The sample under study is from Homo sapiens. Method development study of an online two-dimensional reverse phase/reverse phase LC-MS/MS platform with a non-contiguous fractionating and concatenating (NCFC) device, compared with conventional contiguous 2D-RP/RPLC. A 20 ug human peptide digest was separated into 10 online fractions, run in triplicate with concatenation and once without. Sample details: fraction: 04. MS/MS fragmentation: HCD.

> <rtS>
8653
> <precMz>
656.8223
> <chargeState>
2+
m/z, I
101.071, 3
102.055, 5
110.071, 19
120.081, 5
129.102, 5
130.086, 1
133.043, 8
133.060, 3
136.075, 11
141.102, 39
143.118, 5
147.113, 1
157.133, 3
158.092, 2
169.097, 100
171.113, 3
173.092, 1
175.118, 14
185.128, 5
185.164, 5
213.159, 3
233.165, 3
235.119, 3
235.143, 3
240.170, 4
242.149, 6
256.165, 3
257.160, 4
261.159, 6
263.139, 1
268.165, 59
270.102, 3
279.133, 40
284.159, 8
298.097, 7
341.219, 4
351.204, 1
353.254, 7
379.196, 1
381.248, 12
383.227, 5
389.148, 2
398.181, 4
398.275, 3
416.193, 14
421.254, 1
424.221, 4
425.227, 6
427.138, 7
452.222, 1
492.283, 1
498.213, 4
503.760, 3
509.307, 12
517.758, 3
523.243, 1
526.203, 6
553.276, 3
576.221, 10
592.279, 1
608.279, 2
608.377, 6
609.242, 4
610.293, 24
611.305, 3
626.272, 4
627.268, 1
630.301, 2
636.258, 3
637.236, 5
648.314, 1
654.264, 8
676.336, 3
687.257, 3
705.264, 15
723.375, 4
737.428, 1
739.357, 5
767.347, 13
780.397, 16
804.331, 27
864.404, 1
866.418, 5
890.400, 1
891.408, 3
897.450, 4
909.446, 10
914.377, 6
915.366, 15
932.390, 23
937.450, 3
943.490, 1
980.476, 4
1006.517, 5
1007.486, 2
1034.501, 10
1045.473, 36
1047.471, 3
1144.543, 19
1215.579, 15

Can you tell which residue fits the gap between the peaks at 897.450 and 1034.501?
The gap is 137.051, which matches histidine (H), residue mass 137.059.

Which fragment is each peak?
279.133 y2 +PY; 416.193 y3 +H; 576.221 y4 +C[+57.0215]; 705.264 y5 +E; 804.331 y6 +V; 932.390 y7 +Q; 1045.473 y8 +L; 523.243 y8^2+; 1144.543 y9 +V; 1215.579 y10 +A; 169.097 b2 +PA; 268.165 b3 +V; 381.248 b4 +L; 509.307 b5 +Q; 608.377 b6 +V; 897.450 b8 +EC[+57.0215]; 1034.501 b9 +H; 517.758 b9^2+; 398.181 y3-H2O; 687.257 y5-H2O; 914.377 y7-H2O; 915.366 y7-NH3; 492.283 b5-NH3; 141.102 a2; 240.170 a3; 353.254 a4; 1006.517 a9; 143.118 internal AV-CO; 171.113 internal AV; 185.164 internal VL-CO; 213.159 internal VL; 235.119 internal HP; 242.149 internal LQ; 270.102 internal C[+57.0215]H-CO; 298.097 internal C[+57.0215]H; 341.219 internal VLQ; 389.148 internal VEC[+57.0215]; 427.138 internal EC[+57.0215]H; 526.203 internal VEC[+57.0215]H; 101.071 immonium Q; 102.055 immonium E; 110.071 immonium H; 133.043 immonium C(cam); 136.075 immonium Y

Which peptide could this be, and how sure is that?
PAVLQVEC[+57.0215]HPY
How sure: 0.99
Another precursor seems to contribute: LAAC[+57.0215]LEGNC[+57.0215]AEGLGTNYR/3 at m/z 656.97, with 175.118 y1; 185.128 b2; 256.165 b3; 452.222 y3; 610.293 y5; 723.375 y6; 780.397 y7; 909.446 y8; 980.476 y9